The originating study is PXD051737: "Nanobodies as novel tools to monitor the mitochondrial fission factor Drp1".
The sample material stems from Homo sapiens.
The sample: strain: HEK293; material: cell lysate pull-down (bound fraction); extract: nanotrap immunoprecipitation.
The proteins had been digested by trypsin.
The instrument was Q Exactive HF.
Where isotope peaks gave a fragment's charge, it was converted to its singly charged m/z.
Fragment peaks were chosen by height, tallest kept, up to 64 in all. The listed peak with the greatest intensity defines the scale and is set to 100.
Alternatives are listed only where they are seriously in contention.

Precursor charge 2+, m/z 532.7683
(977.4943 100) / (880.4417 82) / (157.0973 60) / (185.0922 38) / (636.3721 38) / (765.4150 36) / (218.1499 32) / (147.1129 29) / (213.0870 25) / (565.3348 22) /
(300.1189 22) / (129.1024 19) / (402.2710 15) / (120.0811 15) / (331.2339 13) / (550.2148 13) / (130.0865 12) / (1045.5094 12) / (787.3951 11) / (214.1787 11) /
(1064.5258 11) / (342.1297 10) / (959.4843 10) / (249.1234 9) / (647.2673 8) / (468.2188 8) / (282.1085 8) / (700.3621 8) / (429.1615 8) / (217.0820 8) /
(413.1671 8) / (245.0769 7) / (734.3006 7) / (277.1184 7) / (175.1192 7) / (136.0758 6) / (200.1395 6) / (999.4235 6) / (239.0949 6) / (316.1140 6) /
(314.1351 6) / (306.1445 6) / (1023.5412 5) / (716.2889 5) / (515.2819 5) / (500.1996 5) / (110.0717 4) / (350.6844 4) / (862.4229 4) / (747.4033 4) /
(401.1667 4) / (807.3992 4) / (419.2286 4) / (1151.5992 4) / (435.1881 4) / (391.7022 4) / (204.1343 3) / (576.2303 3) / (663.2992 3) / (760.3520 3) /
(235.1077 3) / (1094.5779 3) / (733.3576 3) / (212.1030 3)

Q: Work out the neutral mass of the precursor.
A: The calculation (m/z − 1.00728) × 2 returns 1063.522 Da.

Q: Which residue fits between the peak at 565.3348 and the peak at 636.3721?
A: The step is 71.0373; alanine (A) has residue mass 71.0371 and matches it.

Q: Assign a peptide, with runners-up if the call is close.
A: SPDEAYAIAK 99%

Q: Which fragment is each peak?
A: {"977.4943": "y9", "880.4417": "y8", "157.0973": "a2", "185.0922": "b2", "636.3721": "y6", "765.4150": "y7", "218.1499": "y2", "147.1129": "y1", "213.0870": "int(PD)", "565.3348": "y5", "300.1189": "b3", "129.1024": "y1-H2O", "402.2710": "y4", "331.2339": "y3", "130.0865": "y1-NH3", "1064.5258": "prec", "342.1297": "int(PDE)", "959.4843": "y9-H2O", "647.2673": "int(PDEAYA)", "282.1085": "b3-H2O", "429.1615": "b4", "217.0820": "int(DE-CO)", "413.1671": "int(PDEA)", "245.0769": "int(DE)", "734.3006": "b7", "136.0758": "imm Y", "200.1395": "y2-H2O", "316.1140": "int(DEA)", "306.1445": "int(AYA)", "716.2889": "b7-H2O", "500.1996": "b5", "862.4229": "y8-H2O", "747.4033": "y7-H2O", "401.1667": "a4", "419.2286": "int(AYAI)", "435.1881": "int(EAYA)", "576.2303": "int(PDEAY)", "235.1077": "int(AY)"}

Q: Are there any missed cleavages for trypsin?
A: No missed cleavages.